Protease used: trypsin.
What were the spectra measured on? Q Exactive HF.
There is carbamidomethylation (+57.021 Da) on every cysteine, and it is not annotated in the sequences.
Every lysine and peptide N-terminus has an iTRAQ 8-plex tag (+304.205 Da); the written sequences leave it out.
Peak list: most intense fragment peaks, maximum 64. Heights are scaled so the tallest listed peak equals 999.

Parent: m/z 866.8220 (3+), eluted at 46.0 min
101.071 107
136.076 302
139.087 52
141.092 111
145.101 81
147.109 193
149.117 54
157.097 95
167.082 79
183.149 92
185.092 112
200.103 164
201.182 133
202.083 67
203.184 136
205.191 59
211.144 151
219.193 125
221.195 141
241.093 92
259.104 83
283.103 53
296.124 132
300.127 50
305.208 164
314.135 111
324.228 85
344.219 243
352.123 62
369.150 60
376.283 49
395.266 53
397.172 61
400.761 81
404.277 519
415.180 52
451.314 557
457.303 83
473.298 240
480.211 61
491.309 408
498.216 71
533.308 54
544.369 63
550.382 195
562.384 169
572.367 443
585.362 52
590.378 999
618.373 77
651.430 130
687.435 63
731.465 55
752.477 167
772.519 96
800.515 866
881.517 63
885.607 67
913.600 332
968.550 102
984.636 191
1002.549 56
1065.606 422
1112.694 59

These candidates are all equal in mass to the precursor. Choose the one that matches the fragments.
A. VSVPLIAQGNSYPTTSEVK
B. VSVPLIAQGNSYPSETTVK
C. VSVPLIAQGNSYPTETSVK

Pick B, VSVPLIAQGNSYPSETTVK. b and y ions matched: 13 for A, 16 for B and 13 for C.

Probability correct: 0.99
Identified fragments:
ion	m/z
y(1)	451.314
y(2)	550.382
y(3)	651.430
y(4)	752.477
y(5)	881.517
y(6)	968.550
y(7)	1065.606
y(7)^2	533.308
b(1)	404.277
b(2)	491.309
b(3)	590.378
b(4)	687.435
b(5)	800.515
b(6)	913.600
b(7)	984.636
b(8)	1112.694
b(2)-H2O	473.298
b(3)-H2O	572.367
a(1)	376.283
a(3)	562.384
a(5)	772.519
a(6)	885.607
internal-PS-CO	157.097
internal-PS-H2O	167.082
internal-PL-CO	183.149
internal-PS	185.092
internal-AQ	200.103
internal-NS	202.083
internal-PL	211.144
internal-GNS-H2O	241.093
internal-GNS	259.104
internal-PSE-H2O	296.124
internal-QGN	300.127
internal-PSE	314.135
internal-PLI	324.228
internal-PSET	415.180
immonium Q	101.071
immonium Y	136.076
whole tag	305.208